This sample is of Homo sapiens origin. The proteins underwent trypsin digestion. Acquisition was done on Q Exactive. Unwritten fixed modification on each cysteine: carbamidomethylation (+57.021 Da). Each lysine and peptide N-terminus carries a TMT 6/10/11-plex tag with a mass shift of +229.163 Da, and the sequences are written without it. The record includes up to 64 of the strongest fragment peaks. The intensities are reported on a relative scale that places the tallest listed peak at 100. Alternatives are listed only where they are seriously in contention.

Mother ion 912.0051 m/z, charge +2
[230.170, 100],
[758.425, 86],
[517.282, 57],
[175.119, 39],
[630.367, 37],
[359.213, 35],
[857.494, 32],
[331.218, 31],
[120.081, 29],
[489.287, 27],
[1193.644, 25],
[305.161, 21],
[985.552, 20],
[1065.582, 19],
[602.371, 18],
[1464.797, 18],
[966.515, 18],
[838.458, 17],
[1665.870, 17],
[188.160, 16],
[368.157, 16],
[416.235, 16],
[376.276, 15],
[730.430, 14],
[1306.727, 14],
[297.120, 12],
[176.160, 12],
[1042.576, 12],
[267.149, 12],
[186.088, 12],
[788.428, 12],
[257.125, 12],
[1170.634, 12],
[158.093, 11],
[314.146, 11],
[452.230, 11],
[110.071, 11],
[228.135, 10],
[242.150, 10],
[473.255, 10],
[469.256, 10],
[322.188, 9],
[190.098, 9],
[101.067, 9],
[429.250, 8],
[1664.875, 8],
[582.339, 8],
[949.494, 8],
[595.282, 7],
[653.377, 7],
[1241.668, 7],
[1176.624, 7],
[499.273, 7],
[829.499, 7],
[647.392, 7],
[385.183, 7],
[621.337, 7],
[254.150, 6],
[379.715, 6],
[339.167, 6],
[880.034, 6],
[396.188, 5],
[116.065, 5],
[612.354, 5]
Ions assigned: imm(F) at 120.081, y1-17 at 158.093, y1 at 175.119, int(QG) at 186.088, int(QV) at 228.135, tag ion at 230.170, int(IQ) at 242.150, int(GQA) at 257.125, y2-17 at 305.161, int(QGQ) at 314.146, y2 at 322.188, a1 at 331.218, b1 at 359.213, int(QGQA) at 385.183, b2 at 416.235, y3-17 at 452.230, y3 at 469.256, a3 at 489.287, b3-18 at 499.273, b3 at 517.282, y4 at 582.339, a4 at 602.371, b4-18 at 612.354, b4 at 630.367, y5 at 653.377, a5 at 730.430, b5 at 758.425, a6 at 829.499, y7 at 838.458, b6 at 857.494, y8-17 at 949.494, y8 at 966.515, b7 at 985.552, b8 at 1042.576, y9 at 1065.582, b9 at 1170.634, y10-17 at 1176.624, y10 at 1193.644, b10 at 1241.668, y11 at 1306.727, y13 at 1464.797
What it could be:
1. EGTIQVQGQALFFR - 99%
Theoretical neutral mass: 1821.9940 Da
Explained intensity: 79%
Cleavages seen: 13 of 13
Organism: Homo sapiens
Precursor neutral mass: 1821.996 Da